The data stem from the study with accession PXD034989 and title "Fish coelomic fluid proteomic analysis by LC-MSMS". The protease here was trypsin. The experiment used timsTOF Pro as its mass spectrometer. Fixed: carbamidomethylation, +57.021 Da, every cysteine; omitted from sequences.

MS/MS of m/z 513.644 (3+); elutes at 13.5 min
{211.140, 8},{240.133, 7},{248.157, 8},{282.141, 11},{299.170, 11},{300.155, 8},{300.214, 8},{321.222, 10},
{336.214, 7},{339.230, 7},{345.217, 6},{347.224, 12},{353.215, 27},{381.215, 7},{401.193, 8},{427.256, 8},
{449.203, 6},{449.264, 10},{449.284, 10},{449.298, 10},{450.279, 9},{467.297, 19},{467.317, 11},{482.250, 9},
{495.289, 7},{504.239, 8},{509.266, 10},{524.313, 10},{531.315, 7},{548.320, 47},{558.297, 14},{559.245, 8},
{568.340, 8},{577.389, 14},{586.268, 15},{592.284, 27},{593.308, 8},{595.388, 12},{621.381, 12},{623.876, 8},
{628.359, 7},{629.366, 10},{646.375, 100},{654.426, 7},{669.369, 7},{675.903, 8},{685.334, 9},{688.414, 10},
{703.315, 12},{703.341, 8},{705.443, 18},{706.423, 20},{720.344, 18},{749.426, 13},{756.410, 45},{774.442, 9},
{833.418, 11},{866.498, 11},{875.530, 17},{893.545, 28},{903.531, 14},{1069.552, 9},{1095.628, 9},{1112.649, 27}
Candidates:
  GLQKPLKQPTTVTK	99%
Calculated mass: 1537.9192 Da; Source protein: Uncharacterized LOC116054692 (LOC116054692, A0A8C9Y2M6); Residues: 111-124; Neutral mass: 1537.910 Da
Peaks accounted for:
y2 248.157
y3 347.224
y6 646.375
y7 774.442
y10 1112.649
b3 299.170
b4 427.256
b5 524.313
b8 893.545
y5-H2O 531.315
y6-H2O 628.359
y7-H2O 756.410
y10-NH3 1095.628
y10-NH3++ 548.320
y12-H2O++ 675.903
b3-NH3 282.141
b8-H2O 875.530
internal PL 211.140